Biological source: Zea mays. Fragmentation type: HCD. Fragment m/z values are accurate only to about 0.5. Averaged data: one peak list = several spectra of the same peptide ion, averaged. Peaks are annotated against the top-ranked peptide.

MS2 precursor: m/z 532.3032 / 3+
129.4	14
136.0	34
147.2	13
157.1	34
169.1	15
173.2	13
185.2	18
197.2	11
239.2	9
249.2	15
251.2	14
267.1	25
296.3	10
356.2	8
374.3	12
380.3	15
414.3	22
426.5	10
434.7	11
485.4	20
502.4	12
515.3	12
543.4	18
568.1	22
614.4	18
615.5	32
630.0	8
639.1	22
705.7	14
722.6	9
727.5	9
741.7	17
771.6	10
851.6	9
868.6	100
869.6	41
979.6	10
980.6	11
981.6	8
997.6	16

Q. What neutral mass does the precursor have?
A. Taking the proton mass 1.00728 off the m/z and then multiplying by 3 gives 1593.888 Da.

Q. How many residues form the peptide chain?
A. It has 14 residues.

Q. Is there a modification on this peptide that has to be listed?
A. No modification to report.

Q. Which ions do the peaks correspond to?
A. 147.2 -> y1 +K; 374.3 -> y3 +NL; 502.4 -> y4 +Q; 615.5 -> y5 +L; 771.6 -> y7 +GV; 868.6 -> y8 +P; 434.7 -> y8^2+; 997.6 -> y9 +E; 568.1 -> y10^2+ +H; 741.7 -> y13^2+ +AYL; 185.2 -> b2 +LA; 727.5 -> b6; 980.6 -> b9 +PGV; 356.2 -> y3-H2O; 485.4 -> y4-NH3; 851.6 -> y8-NH3; 979.6 -> y9-H2O; 157.1 -> a2; 136.0 -> imm Y; 869.6 -> y8 M+1; 981.6 -> b9 M+1

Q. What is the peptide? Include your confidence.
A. {"LAYLHEPGVLQNLK": "99%"}

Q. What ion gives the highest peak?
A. At m/z 868.6 the ion is y8, which denotes the last 8 residues (PGVLQNLK), charge 1+.

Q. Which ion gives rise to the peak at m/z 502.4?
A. At m/z 502.4: y4, corresponding to the last 4 residues (QNLK), charge 1+.

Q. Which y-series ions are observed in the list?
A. y1, y3, y4, y5, y7, y8, y9, y10 and y13.

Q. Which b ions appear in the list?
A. b2, b6 and b9.